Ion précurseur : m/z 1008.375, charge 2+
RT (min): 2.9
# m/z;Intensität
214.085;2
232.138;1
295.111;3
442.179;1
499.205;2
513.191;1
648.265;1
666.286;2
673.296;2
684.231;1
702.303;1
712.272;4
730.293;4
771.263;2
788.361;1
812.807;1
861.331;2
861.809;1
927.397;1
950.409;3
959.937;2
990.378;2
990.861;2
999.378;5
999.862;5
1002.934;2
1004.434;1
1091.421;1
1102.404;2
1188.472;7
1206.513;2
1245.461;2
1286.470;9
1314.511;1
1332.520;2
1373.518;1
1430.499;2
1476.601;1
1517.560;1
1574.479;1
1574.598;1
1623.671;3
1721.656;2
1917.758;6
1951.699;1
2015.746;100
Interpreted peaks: {"y(2)+ +GR": 232.138, "y(4)+ +NS(+79.97)": 513.191, "y(10)+": 1102.404, "y(12)+ +PS": 1286.470, "y(13)+ +S": 1373.518, "y(14)+ +G": 1430.499, "y(15)+ +S": 1517.560, "y(16)+ +G": 1574.598, "y(17)+ +F": 1721.656, "y(17)++": 861.331, "b(2)+ +FM(+15.99)": 295.111, "b(3)+ +F": 442.179, "b(4)+ +G": 499.205, "b(7)+ +SGS": 730.293, "b(12)+": 1245.461, "b(13)+ +S": 1332.520, "y(7)-H3PO4+": 673.296, "y(11)-H3PO4+": 1091.421, "y(12)-H3PO4+": 1188.472, "y(16)-H3PO4+": 1476.601, "y(17)-H3PO4+": 1623.671, "b(7)-H2O+": 712.272, "b(13)-H2O+": 1314.511, "a(7)+": 702.303, "p-H2O++": 999.378, "p-NH3++": 999.862}
Candidate: FM(+15.99)FGSGSPSSEDSGNNS(+79.97)GR
Match confidence: fairly high
Could also be: FM(+15.99)FGSGSPSSEDS(+79.97)GNNSGR - very low
Modified residues: oxidation on M2 and phosphorylation on S17
Chemical formula: C77H115N24O36PS
Monoisotopic mass: 2014.7364 Da
Explained intensity: 33%
Cleavages seen: 11 of 18
Measured neutral mass: 2014.735 Da
Residues whose order the peaks leave open: F1-M2, P8-S9, S10-D12, G14-N15, N16-S17, G18-R19

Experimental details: Experimental condition: organism: Physcomitrella patens. Proteins were cut into peptides with trypsin. The instrument used was TripleTOF 5600.